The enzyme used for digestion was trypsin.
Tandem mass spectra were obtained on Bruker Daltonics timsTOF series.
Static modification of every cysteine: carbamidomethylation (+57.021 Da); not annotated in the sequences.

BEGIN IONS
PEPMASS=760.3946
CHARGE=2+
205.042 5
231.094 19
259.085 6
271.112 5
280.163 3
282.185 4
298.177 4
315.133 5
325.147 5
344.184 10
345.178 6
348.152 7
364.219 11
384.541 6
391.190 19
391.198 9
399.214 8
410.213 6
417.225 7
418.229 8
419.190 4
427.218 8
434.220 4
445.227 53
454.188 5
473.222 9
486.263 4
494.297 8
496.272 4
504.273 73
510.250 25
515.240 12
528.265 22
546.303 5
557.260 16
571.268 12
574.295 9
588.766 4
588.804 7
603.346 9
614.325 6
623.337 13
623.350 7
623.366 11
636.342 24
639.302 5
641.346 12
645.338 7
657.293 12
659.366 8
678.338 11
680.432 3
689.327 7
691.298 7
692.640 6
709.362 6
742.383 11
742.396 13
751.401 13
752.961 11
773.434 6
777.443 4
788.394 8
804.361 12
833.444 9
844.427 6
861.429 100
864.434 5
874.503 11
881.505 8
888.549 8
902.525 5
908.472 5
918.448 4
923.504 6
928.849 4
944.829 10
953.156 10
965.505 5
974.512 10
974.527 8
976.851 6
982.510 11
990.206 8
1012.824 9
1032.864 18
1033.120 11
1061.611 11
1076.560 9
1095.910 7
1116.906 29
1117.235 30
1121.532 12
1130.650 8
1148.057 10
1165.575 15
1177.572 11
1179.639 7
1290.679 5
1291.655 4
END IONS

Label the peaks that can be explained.
391.19 y3 +SER
504.27 y4 +L
603.35 y5 +V
861.43 y7 +EE
974.51 y8 +L
588.80 y10++ +TT
645.34 y11++ +L
231.09 b2 +TE
344.18 b3 +L
445.23 b4 +T
659.37 b6 +TL
788.39 b7 +E
486.26 y4-H2O
636.34 y11-H2O++
427.22 b4-H2O
528.27 b5-H2O
641.35 b6-H2O
751.40 prec-H2O++
473.22 TLEE internal

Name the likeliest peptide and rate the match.
TELTTLEEVLSER (prob. 0.99)

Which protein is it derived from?
Protein tweety homolog 1 (Ttyh1, P0C5X8), residues 153 to 165 (shared; other genes: 1).

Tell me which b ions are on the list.
b2, b3, b4, b6 and b7.

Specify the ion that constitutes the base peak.
m/z 861.429 represents y7, namely the last 7 residues (EEVLSER), charge 1+.